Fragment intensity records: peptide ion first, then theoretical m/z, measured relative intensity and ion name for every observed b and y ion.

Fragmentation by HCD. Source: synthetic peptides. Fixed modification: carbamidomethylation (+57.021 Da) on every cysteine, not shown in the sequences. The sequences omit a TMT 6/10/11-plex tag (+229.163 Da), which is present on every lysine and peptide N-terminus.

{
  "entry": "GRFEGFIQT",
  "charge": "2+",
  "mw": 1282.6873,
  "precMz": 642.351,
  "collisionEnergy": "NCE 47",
  "mz_array": [120.066, 248.124, 287.192, 360.206, 388.716, 443.293, 462.250, 518.792, 719.404, 776.425, 923.494, 1036.578],
  "intensity_array": [600, 75, 150, 925, 875, 275, 375, 100, 500, 1000, 650, 75],
  "ann": ["y(1)", "y(2)", "b(1)", "b(4)++", "b(5)++", "b(2)", "b(6)++", "b(7)++", "b(4)", "b(5)", "b(6)", "b(7)"]
}

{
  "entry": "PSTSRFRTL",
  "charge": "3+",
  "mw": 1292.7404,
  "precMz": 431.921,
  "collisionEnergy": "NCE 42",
  "mz_array": [132.102, 233.150, 327.223, 379.722, 389.251, 414.255, 440.754, 484.270, 515.303, 536.319, 602.335, 905.504],
  "intensity_array": [230, 130, 50, 340, 200, 1000, 50, 100, 340, 480, 90, 50],
  "ann": ["y(1)", "y(2)", "b(1)", "b(5)++", "y(3)", "b(2)", "y(7)++", "y(8)++", "b(3)", "y(4)", "b(4)", "b(6)"]
}

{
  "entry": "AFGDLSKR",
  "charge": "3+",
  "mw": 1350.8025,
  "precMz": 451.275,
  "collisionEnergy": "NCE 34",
  "mz_array": [175.119, 266.692, 301.207, 310.208, 366.750, 448.276, 452.774, 505.297, 526.309, 589.353, 620.324, 733.408],
  "intensity_array": [110, 10, 50, 10, 1000, 30, 10, 30, 50, 90, 440, 10],
  "ann": ["y(1)", "y(2)++", "b(1)", "y(3)++", "y(4)++", "b(2)", "y(6)++", "b(3)", "y(7)++", "b(7)++", "b(4)", "b(5)"]
}